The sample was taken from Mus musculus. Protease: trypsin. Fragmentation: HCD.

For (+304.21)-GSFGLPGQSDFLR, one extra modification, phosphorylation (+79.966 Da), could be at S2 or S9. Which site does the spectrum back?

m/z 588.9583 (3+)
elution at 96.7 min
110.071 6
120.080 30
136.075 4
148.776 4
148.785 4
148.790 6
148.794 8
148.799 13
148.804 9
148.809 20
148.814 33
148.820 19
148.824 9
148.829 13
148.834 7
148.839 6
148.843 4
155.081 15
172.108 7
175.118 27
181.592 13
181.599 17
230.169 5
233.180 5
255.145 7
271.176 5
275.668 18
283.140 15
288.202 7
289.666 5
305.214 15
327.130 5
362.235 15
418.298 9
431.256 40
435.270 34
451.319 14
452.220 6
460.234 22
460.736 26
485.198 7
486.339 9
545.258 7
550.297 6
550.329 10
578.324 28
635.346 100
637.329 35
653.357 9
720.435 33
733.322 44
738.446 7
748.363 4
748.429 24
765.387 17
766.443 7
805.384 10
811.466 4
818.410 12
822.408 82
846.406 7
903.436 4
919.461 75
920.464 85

S2 accounts for b_4 at 733.322, y_7 at 822.408 and y_8 at 919.461, which S9 cannot do. The site is S2, that is, (+304.21)-GS(+79.97)FGLPGQSDFLR.

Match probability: 99%
What each peak is:
- y_1, 175.118
- y_2, 288.202
- y_3, 435.270
- y_4, 550.297
- y_5, 637.329
- y_6, 765.387
- y_7, 822.408
- y_8, 919.461
- y_8 2+, 460.234
- b_1, 362.235
- b_4, 733.322
- b_5, 846.406
- y_2-NH3, 271.176
- y_6-NH3, 748.363
- y_7-NH3, 805.384
- b_2-H3PO4, 431.256
- b_3-H3PO4, 578.324
- b_4-H3PO4, 635.346
- b_5-H3PO4, 748.429
- a_5, 818.410
- PG internal, 155.081
- PGQ internal, 283.140
- PGQSD internal, 485.198
- immonium F, 120.080
- intact tag, 305.214
- y_8 isotope, 920.464